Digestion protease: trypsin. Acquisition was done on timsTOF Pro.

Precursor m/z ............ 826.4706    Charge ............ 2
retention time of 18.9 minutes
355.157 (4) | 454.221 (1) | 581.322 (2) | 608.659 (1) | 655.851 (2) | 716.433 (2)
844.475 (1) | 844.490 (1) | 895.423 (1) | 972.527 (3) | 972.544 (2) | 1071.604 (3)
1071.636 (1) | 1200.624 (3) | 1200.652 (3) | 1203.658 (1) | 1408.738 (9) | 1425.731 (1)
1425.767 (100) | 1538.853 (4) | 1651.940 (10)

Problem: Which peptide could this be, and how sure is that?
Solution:
- LLPQEVQQQGLTVAK (99%)

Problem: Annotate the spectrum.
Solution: 1425.77 y13; 1651.94 p; 1408.74 y13-NH3; 355.16 internal-PQE; 1538.85 y14; 1071.60 y10; 1200.65 y11; 972.54 y9; 716.43 y7; 581.32 b5; 655.85 y12-H2O^2+; 844.49 y8

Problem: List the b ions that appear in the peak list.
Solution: b5.

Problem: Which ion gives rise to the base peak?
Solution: Peak at m/z 1425.767, assigned y13: the last 13 residues (PQEVQQQGLTVAK), charge 1+.

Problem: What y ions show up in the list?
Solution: y7, y8, y9, y10, y11, y13 and y14.

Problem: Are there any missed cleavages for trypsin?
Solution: No, none.